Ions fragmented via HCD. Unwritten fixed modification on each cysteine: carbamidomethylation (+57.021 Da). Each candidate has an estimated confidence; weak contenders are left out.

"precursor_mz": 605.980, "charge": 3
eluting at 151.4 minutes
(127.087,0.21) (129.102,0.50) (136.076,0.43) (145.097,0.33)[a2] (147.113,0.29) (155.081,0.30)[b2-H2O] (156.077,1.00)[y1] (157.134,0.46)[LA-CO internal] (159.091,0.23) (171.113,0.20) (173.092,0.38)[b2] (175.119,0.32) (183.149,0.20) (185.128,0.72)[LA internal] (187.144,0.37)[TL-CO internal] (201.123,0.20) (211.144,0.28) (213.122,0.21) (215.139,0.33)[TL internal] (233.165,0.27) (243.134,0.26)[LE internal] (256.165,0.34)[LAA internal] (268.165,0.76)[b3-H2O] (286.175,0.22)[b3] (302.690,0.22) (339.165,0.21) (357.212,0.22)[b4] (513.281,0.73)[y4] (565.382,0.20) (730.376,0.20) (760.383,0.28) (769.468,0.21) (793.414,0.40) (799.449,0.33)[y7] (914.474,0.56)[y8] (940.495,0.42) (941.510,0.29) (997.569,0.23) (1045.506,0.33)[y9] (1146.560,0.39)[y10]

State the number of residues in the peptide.
It has 17 residues.

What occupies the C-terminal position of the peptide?
It is histidine (H).

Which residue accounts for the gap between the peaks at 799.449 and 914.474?
Gap: 115.025 | Match: aspartate (D) | Residue mass: 115.027

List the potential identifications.
ATLAALETMDTGKPFLH
Conf.: 99%

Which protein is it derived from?
Retinaldehyde dehydrogenase 3 (ALDH1A3, P47895), residues 112 to 128.